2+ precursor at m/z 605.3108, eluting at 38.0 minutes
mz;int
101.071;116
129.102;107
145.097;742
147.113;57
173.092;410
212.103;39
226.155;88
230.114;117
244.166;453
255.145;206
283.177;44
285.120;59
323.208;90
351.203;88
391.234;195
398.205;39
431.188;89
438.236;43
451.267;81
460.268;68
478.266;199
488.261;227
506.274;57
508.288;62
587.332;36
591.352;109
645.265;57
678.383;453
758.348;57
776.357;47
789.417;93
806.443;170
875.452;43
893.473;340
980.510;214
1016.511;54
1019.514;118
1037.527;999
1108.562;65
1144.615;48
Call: TAGSSQSLSFPK [almost certain, 99%]
PTMs: none
Calculated mass: 1208.6037 Da
Share of listed intensity explained: 78%
From protein: BLOC-2 complex member HPS5 (HPS5, Q9UPZ3)
Position in protein: 283-294
Taxon: Homo sapiens
Matched peaks: 101.071 imm(Q); 129.102 y1-H2O+; 145.097 a2+; 147.113 y1+; 173.092 b2+; 212.103 b3-H2O+; 226.155 y2-H2O+; 230.114 b3+; 244.166 y2+; 391.234 y3+; 438.236 y8-H2O++; 478.266 y4+; 591.352 y5+; 678.383 y6+; 789.417 y7-NH3+; 806.443 y7+; 893.473 y8+; 980.510 y9+; 1019.514 y10-H2O+; 1037.527 y10+; 1108.562 y11+

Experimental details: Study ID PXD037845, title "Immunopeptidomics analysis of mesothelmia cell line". The biological material was derived from Homo sapiens. Proteolytic digestion was not part of the sample preparation. The measurements were made on Orbitrap Fusion.